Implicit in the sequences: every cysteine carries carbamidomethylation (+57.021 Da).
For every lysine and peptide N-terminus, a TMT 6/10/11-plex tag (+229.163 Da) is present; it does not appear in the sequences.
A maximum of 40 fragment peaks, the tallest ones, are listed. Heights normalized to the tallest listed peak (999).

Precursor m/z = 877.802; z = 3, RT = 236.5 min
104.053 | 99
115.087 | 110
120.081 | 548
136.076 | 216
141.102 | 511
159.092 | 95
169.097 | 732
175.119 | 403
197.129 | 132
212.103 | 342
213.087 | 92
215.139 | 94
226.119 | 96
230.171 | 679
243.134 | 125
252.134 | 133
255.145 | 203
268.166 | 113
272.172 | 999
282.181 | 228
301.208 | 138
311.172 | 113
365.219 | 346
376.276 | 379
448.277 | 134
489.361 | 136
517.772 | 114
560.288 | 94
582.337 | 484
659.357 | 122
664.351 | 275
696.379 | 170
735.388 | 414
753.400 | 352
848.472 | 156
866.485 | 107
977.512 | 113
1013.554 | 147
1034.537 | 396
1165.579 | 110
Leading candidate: AFSEALEGMPALTAFIGNPNVPR (confidence 99%)
Intensity explained: 80%
Cleavages seen: 15 of 22
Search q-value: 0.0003
Protein: ATP synthase O subunit mitochondrial (EMIHUDRAFT_456269, R1D9U1)
Residues the ladder does not order: S3-E4, P10-A14, P19-V21
Ion assignments: [(104.053, "immonium M"), (120.081, "immonium F"), (141.102, "int. PA-CO"), (169.097, "int. PA"), (175.119, "y1"), (197.129, "int. VP"), (212.103, "int. NP"), (215.139, "int. LT"), (230.171, "cleaved tag"), (243.134, "int. LE"), (255.145, "y2-NH3"), (272.172, "y2"), (282.181, "int. PAL"), (301.208, "b1"), (311.172, "int. PNV"), (448.277, "b2"), (582.337, "y5"), (664.351, "b4"), (696.379, "y6"), (735.388, "b5"), (753.400, "y7"), (848.472, "b6"), (866.485, "y8"), (977.512, "b7"), (1013.554, "y9"), (1034.537, "b8"), (1165.579, "b9")]

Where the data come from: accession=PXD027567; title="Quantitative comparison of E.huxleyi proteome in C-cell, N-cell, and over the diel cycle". The sample comes from Emiliania huxleyi. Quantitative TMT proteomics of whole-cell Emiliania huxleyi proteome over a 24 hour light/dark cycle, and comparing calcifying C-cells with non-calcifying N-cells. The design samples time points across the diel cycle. Cells sonicated in SDS buffer, FASP/on-filter tryptic digest, TMT labelling, C18 desalting; nanoLC (EASY-nLC 1000, C18, 4 h gradient) on Q Exactive HF. Peptides were generated by digestion with trypsin. Fragmentation was carried out by HCD, with Q Exactive HF as the instrument.